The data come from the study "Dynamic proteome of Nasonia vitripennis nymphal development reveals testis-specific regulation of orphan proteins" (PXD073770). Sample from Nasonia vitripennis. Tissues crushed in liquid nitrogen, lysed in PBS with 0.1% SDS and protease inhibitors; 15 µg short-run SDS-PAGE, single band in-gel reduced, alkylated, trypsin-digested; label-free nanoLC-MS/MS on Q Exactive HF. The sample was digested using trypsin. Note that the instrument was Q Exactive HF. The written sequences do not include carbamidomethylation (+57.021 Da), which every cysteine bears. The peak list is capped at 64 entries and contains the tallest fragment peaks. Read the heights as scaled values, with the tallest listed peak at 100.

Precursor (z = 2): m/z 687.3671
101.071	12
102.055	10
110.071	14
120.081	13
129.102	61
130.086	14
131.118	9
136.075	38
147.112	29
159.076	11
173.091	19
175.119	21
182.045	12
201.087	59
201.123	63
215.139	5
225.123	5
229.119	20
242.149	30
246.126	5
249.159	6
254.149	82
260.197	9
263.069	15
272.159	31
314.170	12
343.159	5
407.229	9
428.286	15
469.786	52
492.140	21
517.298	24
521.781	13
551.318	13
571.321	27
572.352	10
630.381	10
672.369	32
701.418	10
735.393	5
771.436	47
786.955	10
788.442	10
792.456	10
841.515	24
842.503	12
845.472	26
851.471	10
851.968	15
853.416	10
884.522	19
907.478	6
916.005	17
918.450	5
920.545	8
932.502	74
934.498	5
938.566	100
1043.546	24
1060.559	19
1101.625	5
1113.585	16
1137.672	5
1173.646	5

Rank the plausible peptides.
1. AEIQSGSALGAELK [0.99]

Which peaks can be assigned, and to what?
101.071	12 imm Q
102.055	10 imm E
110.071	14 ?
120.081	13 ?
129.102	61 y1-H2O+
130.086	14 y1-NH3+
131.118	9 ?
136.075	38 ?
147.112	29 y1+
159.076	11 ?
173.091	19 a2+
175.119	21 ?
182.045	12 ?
201.087	59 b2+
201.123	63 ?
215.139	5 ?
225.123	5 ?
229.119	20 ?
242.149	30 ALG internal
246.126	5 ?
249.159	6 ?
254.149	82 ?
260.197	9 y2+
263.069	15 ?
272.159	31 ?
314.170	12 b3+
343.159	5 ?
407.229	9 ?
428.286	15 ?
469.786	52 ?
492.140	21 ?
517.298	24 y5+
521.781	13 y11-H2O++
551.318	13 ?
571.321	27 ?
572.352	10 ?
630.381	10 y6+
672.369	32 ?
701.418	10 y7+
735.393	5 ?
771.436	47 ?
786.955	10 ?
788.442	10 y8+
792.456	10 ?
841.515	24 ?
842.503	12 ?
845.472	26 y9+
851.471	10 ?
851.968	15 ?
853.416	10 ?
884.522	19 ?
907.478	6 ?
916.005	17 ?
918.450	5 ?
920.545	8 ?
932.502	74 y10+
934.498	5 ?
938.566	100 ?
1043.546	24 ?
1060.559	19 y11+
1101.625	5 ?
1113.585	16 ?
1137.672	5 ?
1173.646	5 y12+
Another precursor seems to contribute: GTLYPPLKDIQK (2+, m/z 686.90): 159.08 [b2+], 272.16 [b3+], 841.52 [y7+], 938.57 [y8+], 1101.63 [y9+]